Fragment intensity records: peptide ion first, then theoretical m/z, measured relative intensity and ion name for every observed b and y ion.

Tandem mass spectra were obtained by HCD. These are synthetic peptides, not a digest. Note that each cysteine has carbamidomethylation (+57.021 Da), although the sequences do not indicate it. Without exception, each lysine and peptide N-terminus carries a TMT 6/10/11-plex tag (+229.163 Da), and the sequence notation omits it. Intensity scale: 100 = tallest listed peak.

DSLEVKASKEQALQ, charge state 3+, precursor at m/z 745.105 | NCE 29
147.076 69 y1
260.160 25 y2
345.197 100 b1
432.229 37 b2
545.313 37 b3
565.845 87 b6 2+
601.363 37 b7 2+
644.879 25 b8 2+
674.356 75 b4
730.945 25 y9 2+
773.424 50 b5
780.480 69 y10 2+
888.030 25 b10 2+
901.543 31 y12 2+
945.059 62 y13 2+
945.557 62 y6
952.059 50 b11 2+
987.577 37 b12 2+
1032.589 31 y7
1044.119 37 b13 2+
1103.626 25 y8

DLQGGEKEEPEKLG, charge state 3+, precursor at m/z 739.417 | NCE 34
345.197 100 b1
386.742 4 y5 2+
458.281 30 b2
546.381 26 y3
586.340 26 b3
593.845 16 b7 2+
643.361 7 b4
658.367 33 b8 2+
675.424 4 y4
694.414 22 y8 2+
700.383 6 b5
722.888 63 b9 2+
758.935 3 y9 2+
772.477 51 y5
787.445 5 y10 2+
815.956 18 y11 2+
829.425 11 b6
835.935 11 b11 2+
879.986 9 y12 2+
901.519 9 y6
936.528 25 y13 2+
1030.562 98 y7

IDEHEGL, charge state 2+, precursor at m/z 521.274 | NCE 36
132.102 9 y1
189.123 6 y2
318.166 3 y3
343.254 2 b1
362.695 100 b4 2+
427.216 72 b5 2+
455.225 7 y4
455.727 52 b6 2+
458.281 30 b2
584.267 3 y5
587.324 90 b3
699.294 1 y6
724.383 30 b4
853.425 2 b5